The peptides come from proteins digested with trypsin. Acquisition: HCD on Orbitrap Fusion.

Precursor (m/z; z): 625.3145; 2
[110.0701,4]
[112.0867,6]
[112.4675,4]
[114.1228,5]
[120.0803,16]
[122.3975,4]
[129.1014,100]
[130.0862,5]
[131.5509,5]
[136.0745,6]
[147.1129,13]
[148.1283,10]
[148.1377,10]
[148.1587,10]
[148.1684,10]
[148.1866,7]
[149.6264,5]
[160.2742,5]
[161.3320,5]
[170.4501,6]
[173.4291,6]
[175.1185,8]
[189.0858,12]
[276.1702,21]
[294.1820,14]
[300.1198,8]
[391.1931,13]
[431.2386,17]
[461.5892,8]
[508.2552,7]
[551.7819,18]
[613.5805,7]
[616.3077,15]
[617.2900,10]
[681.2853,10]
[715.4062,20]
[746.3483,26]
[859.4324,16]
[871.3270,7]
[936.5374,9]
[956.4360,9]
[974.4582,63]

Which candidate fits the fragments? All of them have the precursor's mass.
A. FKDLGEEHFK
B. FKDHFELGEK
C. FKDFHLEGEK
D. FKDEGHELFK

A.

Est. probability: 99%
Matched peaks: y_1 (147.11), y_2 (294.18), y_3 (431.24), y_6 (746.35), y_7 (859.43), y_8 (974.46), y_9++ (551.78), b_2 (276.17), b_3 (391.19), b_8 (956.44), y_1-H2O (129.10), y_1-NH3 (130.09), precursor-H2O++ (616.31), immonium H (110.07), immonium F (120.08)